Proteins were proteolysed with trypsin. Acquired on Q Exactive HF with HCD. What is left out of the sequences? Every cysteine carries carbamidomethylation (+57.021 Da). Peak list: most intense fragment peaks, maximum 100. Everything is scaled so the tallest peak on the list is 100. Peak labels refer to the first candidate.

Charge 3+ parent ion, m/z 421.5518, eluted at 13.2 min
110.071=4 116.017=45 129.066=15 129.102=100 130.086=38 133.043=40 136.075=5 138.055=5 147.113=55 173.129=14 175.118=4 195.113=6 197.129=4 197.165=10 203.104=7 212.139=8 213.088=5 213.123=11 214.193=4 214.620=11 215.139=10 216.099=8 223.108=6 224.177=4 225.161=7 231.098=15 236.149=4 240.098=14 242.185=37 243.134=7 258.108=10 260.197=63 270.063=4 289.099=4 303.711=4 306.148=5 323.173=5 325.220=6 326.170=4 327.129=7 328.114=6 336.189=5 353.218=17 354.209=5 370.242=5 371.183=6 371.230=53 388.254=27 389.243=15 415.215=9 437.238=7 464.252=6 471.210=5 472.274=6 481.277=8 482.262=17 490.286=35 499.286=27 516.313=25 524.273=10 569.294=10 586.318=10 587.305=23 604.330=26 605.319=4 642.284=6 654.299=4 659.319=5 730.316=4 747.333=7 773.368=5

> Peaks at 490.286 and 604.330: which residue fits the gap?
The interval measures 114.044 and matches asparagine (N), residue mass 114.043.

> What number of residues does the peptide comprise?
It has 10 residues.

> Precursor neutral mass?
The m/z less the proton mass (1.00728), all multiplied by 3, is 1261.634 Da.

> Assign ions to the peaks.
147.113: y_1 +K, 260.197: y_2 +L, 389.243: y_3 +E, 490.286: y_4 +T, 604.330: y_5 +N, 242.185: b_2 +KL, 371.230: b_3 +E, 499.286: b_4 +Q, 659.319: b_5 +C, 773.368: b_6 +N, 129.102: y_1-H2O, 130.086: y_1-NH3, 472.274: y_4-H2O, 586.318: y_5-H2O, 587.305: y_5-NH3, 747.333: y_6-NH3, 224.177: b_2-H2O, 225.161: b_2-NH3, 353.218: b_3-H2O, 481.277: b_4-H2O, 482.262: b_4-NH3, 642.284: b_5-NH3, 214.193: a_2, 203.104: internal-TE-CO, 213.088: internal-TE-H2O, 215.139: internal-LE-CO, 216.099: internal-NT, 231.098: internal-TE, 240.098: internal-EQ-H2O, 243.134: internal-LE, 258.108: internal-EQ, 289.099: internal-QC, 133.043: C(cam) immonium

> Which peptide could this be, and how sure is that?
KLEQCNTELK (confidence 99%)

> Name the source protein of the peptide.
Structural maintenance of chromosomes protein 3 (SMC3, Q9UQE7), residues 968 to 977.

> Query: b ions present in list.
b2, b3, b4, b5 and b6.

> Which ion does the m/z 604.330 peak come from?
The annotation at m/z 604.330 is y_5, which stands for the last 5 residues (NTELK), charge 1+.

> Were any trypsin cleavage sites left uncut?
Yes; the enzyme missed 1, after K1.